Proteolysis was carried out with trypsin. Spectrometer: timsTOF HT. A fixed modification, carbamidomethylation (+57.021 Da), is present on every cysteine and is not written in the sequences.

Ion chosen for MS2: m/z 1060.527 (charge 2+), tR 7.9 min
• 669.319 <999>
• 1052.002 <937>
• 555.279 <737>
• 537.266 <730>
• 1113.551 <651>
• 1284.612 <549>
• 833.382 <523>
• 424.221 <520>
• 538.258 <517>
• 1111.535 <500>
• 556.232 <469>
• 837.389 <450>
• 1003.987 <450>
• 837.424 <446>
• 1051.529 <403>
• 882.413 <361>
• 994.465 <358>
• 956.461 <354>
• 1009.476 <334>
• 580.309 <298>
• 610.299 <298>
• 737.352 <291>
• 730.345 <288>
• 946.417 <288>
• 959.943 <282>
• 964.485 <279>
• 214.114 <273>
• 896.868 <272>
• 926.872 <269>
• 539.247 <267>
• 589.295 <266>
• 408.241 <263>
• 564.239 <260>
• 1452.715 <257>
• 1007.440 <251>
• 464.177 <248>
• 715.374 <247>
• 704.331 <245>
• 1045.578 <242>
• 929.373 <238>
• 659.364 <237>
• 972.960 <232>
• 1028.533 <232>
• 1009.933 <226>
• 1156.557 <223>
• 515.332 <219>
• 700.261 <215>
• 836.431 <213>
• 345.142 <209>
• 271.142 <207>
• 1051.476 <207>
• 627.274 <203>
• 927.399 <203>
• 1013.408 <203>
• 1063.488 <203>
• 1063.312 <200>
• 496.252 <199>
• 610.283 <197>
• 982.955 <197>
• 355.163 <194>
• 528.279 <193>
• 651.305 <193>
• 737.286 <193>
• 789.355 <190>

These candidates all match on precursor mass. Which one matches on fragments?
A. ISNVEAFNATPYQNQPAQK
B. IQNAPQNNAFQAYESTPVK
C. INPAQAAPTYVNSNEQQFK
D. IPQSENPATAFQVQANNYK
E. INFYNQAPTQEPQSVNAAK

Answer: D

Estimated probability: 0.99
Assigned peaks:
424.22,y(3)
538.26,y(4)
737.35,y(6)
836.43,y(7)
964.49,y(8)
1111.54,y(9)
1003.99,y(18)^2
555.28,b(5)
669.32,b(6)
837.42,b(8)
1009.48,b(10)
1156.56,b(11)
1284.61,b(12)
882.41,y(16)-H2O^2
537.27,b(5)-H2O
651.31,b(6)-H2O
1051.53,parent-H2O^2
1052.00,parent-NH3^2
345.14,internal QSE
556.23,internal PQSEN